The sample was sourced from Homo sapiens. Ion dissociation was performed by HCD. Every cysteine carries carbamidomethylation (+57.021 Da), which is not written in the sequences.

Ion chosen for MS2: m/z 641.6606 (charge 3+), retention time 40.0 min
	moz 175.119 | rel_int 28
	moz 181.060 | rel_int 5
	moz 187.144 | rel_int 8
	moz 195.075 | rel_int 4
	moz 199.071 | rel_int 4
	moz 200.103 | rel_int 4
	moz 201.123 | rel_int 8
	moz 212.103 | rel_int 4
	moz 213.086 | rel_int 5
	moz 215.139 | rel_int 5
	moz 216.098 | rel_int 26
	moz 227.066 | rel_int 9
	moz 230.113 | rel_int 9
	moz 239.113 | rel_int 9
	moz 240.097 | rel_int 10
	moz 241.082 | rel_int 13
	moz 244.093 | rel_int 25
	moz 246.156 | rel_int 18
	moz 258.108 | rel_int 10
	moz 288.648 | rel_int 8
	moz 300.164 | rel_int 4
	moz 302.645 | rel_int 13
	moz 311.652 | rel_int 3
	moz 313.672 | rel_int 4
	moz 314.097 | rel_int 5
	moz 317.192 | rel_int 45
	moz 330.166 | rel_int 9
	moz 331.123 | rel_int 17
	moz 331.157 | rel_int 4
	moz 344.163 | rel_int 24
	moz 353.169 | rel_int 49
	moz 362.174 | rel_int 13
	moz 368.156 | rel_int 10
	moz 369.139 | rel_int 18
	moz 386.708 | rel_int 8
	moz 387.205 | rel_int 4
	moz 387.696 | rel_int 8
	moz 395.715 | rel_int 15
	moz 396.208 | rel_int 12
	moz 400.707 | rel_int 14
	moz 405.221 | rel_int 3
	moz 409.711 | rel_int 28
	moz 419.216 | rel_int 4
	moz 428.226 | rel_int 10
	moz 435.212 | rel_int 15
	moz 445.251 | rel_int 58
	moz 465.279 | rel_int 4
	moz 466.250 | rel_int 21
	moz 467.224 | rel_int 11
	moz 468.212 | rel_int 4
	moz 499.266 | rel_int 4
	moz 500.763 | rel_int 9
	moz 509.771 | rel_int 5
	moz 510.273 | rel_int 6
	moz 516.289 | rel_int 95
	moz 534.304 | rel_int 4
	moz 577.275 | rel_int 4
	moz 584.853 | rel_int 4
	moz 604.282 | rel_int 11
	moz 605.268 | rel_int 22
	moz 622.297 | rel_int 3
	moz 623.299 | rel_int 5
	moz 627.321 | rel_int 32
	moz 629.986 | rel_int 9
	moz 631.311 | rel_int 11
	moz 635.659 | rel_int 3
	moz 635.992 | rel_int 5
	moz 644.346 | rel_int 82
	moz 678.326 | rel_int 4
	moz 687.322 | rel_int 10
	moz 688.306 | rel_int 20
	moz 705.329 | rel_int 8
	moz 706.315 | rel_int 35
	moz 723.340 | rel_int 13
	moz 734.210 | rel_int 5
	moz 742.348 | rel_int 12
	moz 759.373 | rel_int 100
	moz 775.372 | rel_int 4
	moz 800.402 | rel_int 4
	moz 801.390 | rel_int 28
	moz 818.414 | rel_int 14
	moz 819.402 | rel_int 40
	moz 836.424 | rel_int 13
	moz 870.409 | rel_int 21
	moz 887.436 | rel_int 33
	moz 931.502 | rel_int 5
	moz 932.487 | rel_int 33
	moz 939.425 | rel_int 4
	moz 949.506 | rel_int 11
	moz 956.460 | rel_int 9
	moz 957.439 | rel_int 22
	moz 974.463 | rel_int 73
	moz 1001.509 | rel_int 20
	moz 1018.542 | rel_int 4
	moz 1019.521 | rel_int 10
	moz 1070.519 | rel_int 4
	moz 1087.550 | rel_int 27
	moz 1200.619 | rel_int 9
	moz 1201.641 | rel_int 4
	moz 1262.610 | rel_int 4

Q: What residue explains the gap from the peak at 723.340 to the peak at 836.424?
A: The distance between the peaks is 113.084, which fits the residue mass of leucine or isoleucine (L/I), 113.084.

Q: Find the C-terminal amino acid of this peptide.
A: Arginine, i.e. R.

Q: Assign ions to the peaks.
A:
* 175.119 = y1
* 246.156 = y2
* 317.192 = y3
* 445.251 = y4
* 516.289 = y5
* 644.346 = y6
* 759.373 = y7
* 887.436 = y8
* 974.463 = y9
* 1087.550 = y10
* 258.108 = b2
* 622.297 = b5
* 311.652 = b5 2+
* 723.340 = b6
* 362.174 = b6 2+
* 836.424 = b7
* 949.506 = b8
* 300.164 = y3-NH3
* 428.226 = y4-NH3
* 499.266 = y5-NH3
* 627.321 = y6-NH3
* 742.348 = y7-NH3
* 870.409 = y8-NH3
* 435.212 = y8-H2O 2+
* 956.460 = y9-H2O
* 957.439 = y9-NH3
* 1070.519 = y10-NH3
* 240.097 = b2-H2O
* 241.082 = b2-NH3
* 368.156 = b3-H2O
* 369.139 = b3-NH3
* 467.224 = b4-H2O
* 468.212 = b4-NH3
* 604.282 = b5-H2O
* 605.268 = b5-NH3
* 302.645 = b5-H2O 2+
* 705.329 = b6-H2O
* 706.315 = b6-NH3
* 353.169 = b6-H2O 2+
* 818.414 = b7-H2O
* 819.402 = b7-NH3
* 409.711 = b7-H2O 2+
* 931.502 = b8-H2O
* 932.487 = b8-NH3
* 466.250 = b8-H2O 2+
* 1019.521 = b9-NH3
* 509.771 = b9-H2O 2+
* 1262.610 = b11-NH3
* 631.311 = b11-H2O 2+
* 230.113 = a2
* 635.659 = precursor-H2O 3+
* 187.144 = internal TL-CO
* 200.103 = internal QA
* 201.123 = internal LS
* 215.139 = internal TL
* 216.098 = internal SQ
* 239.113 = internal HT
* 244.093 = internal QD
* 331.123 = internal SQD
* 465.279 = internal HTLL
* 510.273 = b9-H2O 2+ isotope
* 635.992 = precursor-H2O 3+ isotope

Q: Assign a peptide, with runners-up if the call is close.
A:
1) QEQVHTLLSQDQAQAAR - near certain